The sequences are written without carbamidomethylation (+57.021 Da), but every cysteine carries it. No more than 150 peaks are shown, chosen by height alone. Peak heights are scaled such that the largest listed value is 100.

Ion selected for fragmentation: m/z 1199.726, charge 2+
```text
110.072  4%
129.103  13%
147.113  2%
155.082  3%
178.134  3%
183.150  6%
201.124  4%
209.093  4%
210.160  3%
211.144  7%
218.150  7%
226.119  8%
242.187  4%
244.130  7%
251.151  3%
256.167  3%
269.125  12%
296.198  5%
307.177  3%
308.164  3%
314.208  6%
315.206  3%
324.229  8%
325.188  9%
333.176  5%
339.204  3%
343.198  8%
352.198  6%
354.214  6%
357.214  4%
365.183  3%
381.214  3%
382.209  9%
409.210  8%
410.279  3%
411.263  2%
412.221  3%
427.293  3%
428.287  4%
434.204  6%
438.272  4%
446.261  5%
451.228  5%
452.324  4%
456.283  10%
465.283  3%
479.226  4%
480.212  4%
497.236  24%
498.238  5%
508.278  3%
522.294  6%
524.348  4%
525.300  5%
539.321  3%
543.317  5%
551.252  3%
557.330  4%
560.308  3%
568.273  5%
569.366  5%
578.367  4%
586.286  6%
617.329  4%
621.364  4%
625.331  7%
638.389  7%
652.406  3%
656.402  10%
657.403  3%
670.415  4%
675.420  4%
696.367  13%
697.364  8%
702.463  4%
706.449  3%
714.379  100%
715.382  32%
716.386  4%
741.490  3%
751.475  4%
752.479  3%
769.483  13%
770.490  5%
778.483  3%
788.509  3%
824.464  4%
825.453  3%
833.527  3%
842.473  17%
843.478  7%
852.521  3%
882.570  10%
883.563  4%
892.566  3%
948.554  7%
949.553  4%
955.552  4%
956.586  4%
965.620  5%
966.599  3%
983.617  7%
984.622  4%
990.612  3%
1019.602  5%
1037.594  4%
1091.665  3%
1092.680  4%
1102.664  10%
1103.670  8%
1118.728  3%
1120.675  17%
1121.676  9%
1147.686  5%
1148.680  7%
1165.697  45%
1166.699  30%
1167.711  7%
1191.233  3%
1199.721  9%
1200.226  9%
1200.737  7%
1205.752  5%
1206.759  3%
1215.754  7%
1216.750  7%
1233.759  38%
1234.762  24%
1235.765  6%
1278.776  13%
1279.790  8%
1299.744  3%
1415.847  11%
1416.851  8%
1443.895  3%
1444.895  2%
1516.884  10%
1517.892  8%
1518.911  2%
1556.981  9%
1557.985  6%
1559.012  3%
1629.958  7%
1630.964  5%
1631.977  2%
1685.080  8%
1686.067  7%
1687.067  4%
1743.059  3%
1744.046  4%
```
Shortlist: {"DKVISLLLTHLPLLKPGNLDAK": "high, 99%"}
Theoretical neutral mass: 2397.4359 Da
Backbone bonds with an ion: 19 of 21
Taxon: Homo sapiens
Observed mass: 2397.437 Da
Order not shown by the fragments: D1-K2, P12-L13
Peak assignments: 110.072 Imm-H, 129.103 y1-H2O, 147.113 y1, 155.082 int. PG, 183.150 int. LP-CO, 201.124 y2-NH3, 211.144 int. LP, 218.150 y2, 226.119 b2-H2O, 242.187 int. LK, 244.130 b2, 251.151 int. HL, 269.125 int. PGN, 296.198 int. ISL-H2O, 314.208 int. ISL, 315.206 a3, 324.229 int. LPL, 325.188 b3-H2O, 333.176 y3, 343.198 b3, 352.198 int. LTH, 382.209 int. PGNL, 427.293 int. ISLL, 428.287 a4, 438.272 b4-H2O, 446.261 y4, 452.324 int. PLLK, 456.283 b4, 465.283 int. LLTH, 497.236 int. PGNLD, 498.238 int. PGNLD iso1, 525.300 b5-H2O, 543.317 b5, 560.308 y5, 568.273 int. PGNLDA, 617.329 y6, 638.389 b6-H2O, 656.402 b6, 657.403 b6 iso1, 696.367 y7-H2O, 697.364 y7-H2O iso1, 714.379 y7, 715.382 y7 iso1, 716.386 y7 iso2, 741.490 a7, 751.475 b7-H2O, 752.479 b7-H2O iso1, 769.483 b7, 770.490 b7 iso1, 824.464 y8-H2O, 825.453 y8-NH3, 842.473 y8, 843.478 y8 iso1, 882.570 b8, 955.552 y9, 966.599 b9-NH3, 983.617 b9, 984.622 b9 iso1, 1092.680 a10, 1102.664 b10-H2O, 1103.670 b10-H2O iso1, 1120.675 b10, 1121.676 b10 iso1, 1147.686 y11-H2O, 1148.680 y11-NH3, 1165.697 y11, 1166.699 y11 iso1, 1167.711 y11 iso2, 1199.721 parent 2+, 1200.226 parent 2+ iso1, 1200.737 parent 2+ iso2, 1215.754 b11-H2O, 1216.750 b11-H2O iso1, 1233.759 b11, 1234.762 b11 iso1, 1235.765 b11 iso2, 1278.776 y12, 1279.790 y12 iso1, 1415.847 y13, 1416.851 y13 iso1, 1443.895 b13, 1444.895 b13 iso1, 1516.884 y14, 1517.892 y14 iso1, 1556.981 b14, 1557.985 b14 iso1, 1629.958 y15, 1630.964 y15 iso1, 1631.977 y15 iso2, 1685.080 b15, 1743.059 y16

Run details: Species sampled: Homo sapiens. Digestion was done with trypsin. Fragmentation technique: HCD.